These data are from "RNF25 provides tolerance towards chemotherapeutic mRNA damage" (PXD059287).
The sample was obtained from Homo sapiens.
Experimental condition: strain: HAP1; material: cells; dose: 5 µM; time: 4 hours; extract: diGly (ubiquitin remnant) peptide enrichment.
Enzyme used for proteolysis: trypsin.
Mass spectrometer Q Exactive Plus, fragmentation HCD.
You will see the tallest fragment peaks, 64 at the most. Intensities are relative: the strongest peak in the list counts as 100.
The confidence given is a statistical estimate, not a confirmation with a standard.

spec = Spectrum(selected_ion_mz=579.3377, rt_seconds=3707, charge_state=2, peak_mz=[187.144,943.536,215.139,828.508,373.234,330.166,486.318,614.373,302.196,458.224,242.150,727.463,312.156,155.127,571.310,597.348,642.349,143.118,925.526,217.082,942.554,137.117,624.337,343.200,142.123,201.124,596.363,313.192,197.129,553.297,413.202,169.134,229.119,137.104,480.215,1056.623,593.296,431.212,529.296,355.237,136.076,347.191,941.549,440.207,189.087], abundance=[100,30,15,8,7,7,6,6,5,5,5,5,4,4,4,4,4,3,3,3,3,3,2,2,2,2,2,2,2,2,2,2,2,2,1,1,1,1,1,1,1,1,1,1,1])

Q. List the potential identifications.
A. TLDTIQLAFK(+8.01)
Reliability: very strong, 99%

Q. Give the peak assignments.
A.
ion	m/z
y1	155.13
y2	302.20
y3	373.23
y4	486.32
y5	614.37
y6	727.46
y7	828.51
y8	943.54
y9	1056.62
b2	215.14
b3	330.17
b4	431.21
y1-H2O	137.12
y5-NH3	597.35
y8-H2O	925.53
b2-H2O	197.13
b3-H2O	312.16
b4-H2O	413.20
a2	187.14
DT-CO internal	189.09
LD-CO internal	201.12
DT internal	217.08
LD internal	229.12
IQ internal	242.15
TIQ internal	343.20
IQL internal	355.24
DTIQ internal	458.22

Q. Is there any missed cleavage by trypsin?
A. No, none.